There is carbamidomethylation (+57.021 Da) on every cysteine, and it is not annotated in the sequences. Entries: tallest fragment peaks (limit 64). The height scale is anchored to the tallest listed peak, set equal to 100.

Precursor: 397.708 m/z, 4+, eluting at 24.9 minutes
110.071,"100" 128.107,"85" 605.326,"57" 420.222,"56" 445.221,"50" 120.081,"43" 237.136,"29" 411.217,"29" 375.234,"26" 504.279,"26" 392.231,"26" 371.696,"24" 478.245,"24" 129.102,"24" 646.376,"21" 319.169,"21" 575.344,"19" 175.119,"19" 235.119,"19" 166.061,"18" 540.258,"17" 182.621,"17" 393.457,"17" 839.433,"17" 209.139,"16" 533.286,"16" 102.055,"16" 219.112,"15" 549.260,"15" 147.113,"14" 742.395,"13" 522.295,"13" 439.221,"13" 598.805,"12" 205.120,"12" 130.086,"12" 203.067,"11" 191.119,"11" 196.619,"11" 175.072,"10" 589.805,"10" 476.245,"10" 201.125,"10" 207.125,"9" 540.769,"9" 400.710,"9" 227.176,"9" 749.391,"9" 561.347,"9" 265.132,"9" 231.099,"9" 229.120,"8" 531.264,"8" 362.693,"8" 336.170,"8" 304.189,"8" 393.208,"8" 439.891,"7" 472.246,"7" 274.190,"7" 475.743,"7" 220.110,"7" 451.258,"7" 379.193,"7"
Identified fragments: 102.055 (Imm-E), 110.071 (Imm-H), 128.107 (a1), 175.119 (y1), 196.619 (b3^2), 201.125 (internal-TV), 207.125 (internal-PH-CO), 209.139 (internal-VH-CO), 227.176 (a2), 229.120 (internal-VE), 231.099 (internal-TE), 235.119 (internal-PH), 237.136 (internal-VH), 274.190 (y2), 336.170 (internal-PHT), 362.693 (y6-H2O^2), 371.696 (y6^2), 375.234 (y3), 392.231 (b3), 393.208 (p-H2O^4), 393.457 (p-NH3^4), 411.217 (y7-H2O^2), 420.222 (y7^2), 445.221 (y11^3), 475.743 (y8-H2O^2), 478.245 (y12^3), 504.279 (y4), 540.258 (y9-H2O^2), 549.260 (y9^2), 589.805 (y10-H2O^2), 598.805 (y10^2), 605.326 (y5), 742.395 (y6), 749.391 (b6), 839.433 (y7)
Peptide matches:
- [Acetyl]-LVHVEEPHTETVR - 99%
Modified residues: acetylation on the N-terminus
Molecular formula: C69H110N20O23
Monoisotopic mass: 1586.8053 Da
Cleavages seen: 11 of 12
Species: Homo sapiens
Order taken from the database: none

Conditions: Sample: Homo sapiens. Digestion of the proteins employed trypsin. MS/MS fragmentation: HCD.